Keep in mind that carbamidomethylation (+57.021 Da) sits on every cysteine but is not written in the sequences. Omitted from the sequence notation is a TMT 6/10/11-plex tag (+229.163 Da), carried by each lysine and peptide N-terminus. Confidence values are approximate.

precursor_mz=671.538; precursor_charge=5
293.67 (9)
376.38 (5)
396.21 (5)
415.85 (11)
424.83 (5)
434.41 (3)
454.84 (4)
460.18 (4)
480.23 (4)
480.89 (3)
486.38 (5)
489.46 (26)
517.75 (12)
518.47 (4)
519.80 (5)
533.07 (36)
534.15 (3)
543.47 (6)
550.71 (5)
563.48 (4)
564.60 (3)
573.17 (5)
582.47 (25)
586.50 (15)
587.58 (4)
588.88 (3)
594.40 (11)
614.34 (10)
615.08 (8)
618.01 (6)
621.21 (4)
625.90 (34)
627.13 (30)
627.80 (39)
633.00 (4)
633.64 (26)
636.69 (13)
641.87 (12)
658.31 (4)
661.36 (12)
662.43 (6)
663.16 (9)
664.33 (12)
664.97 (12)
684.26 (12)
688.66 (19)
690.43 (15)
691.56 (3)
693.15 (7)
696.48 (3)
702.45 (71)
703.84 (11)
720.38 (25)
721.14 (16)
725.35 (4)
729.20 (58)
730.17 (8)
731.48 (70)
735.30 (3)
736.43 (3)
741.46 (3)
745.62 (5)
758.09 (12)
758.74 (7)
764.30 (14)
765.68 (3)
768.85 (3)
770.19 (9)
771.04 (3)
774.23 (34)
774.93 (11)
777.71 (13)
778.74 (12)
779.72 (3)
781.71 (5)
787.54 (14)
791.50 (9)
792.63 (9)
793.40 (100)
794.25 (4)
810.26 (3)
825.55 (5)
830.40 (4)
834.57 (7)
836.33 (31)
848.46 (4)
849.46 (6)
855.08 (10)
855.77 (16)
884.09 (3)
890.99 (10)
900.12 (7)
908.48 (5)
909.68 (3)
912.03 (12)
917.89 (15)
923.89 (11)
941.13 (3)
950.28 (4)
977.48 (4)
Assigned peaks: 793.40 is y18+++ | 702.45 is y15+++ | 731.48 is y16+++ | 729.20 is y10++ | 533.07 is y7++ | 625.90 is b10++ | 774.23 is y17+++ | 836.33 is y19+++ | 489.46 is y2 | 586.50 is y3 | 690.43 is b4 | 791.50 is b5 | 543.47 is b3 | 376.38 is y1 | 977.48 is b7 | 587.58 is y3 isotope | 691.56 is b4 isotope
Top candidate: SLLFTGEGESPCCMVDNYRPPQPLK
Confidence: almost certain
Modified residues: only the fixed ones
Calculated monoisotopic mass: 3352.6660 Da
Intensity explained: 42%
Backbone bonds with an ion: 13 of 24
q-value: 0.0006
Protein's organism: Sparus aurata
Observed mass: 3352.654 Da

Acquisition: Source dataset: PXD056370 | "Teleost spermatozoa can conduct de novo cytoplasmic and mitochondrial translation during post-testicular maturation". The sample under study is from Sparus aurata. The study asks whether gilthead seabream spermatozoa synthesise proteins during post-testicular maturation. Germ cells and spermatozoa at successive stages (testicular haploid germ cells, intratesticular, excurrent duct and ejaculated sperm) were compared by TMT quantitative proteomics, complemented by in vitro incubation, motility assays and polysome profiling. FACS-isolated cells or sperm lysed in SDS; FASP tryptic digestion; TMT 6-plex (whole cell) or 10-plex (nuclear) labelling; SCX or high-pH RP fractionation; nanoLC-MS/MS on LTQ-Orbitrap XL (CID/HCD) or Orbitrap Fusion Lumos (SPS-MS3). Digest: trypsin. Fragmentation technique: CID. Fragment m/z values are accurate only to about 0.5.